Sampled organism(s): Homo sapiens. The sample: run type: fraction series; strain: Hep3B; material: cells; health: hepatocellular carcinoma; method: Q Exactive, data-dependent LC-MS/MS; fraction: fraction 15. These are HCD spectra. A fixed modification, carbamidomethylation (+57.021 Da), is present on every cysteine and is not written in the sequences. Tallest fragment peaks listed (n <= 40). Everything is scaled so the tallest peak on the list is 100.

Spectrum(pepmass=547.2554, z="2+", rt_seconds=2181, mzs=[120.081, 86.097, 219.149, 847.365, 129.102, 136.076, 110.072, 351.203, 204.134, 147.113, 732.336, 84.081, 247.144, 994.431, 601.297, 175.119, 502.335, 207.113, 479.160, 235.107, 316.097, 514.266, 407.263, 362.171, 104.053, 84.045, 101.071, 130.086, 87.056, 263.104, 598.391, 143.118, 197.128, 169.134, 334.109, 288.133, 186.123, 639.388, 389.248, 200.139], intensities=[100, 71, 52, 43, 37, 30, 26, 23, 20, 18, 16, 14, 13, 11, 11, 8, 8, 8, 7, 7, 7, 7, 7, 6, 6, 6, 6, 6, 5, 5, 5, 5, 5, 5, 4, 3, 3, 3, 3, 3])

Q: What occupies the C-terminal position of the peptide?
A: Lysine (K).

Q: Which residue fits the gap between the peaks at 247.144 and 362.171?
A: Here the gap is 115.027, a match for aspartate (D) with its residue mass of 115.027.

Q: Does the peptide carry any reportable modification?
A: Nope.

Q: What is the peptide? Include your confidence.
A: VFDMSYFGK (99%)

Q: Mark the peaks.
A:
147.113 y1 +K
204.134 y2 +G
351.203 y3 +F
514.266 y4 +Y
601.297 y5 +S
732.336 y6 +M
847.365 y7 +D
994.431 y8 +F
247.144 b2 +VF
362.171 b3 +D
129.102 y1-H2O
130.086 y1-NH3
186.123 y2-H2O
219.149 a2
235.107 internal FD-CO
263.104 internal FD
316.097 internal DMS-H2O
334.109 internal DMS
84.081 K-NH3 immonium
104.053 M immonium
120.081 F immonium
136.076 Y immonium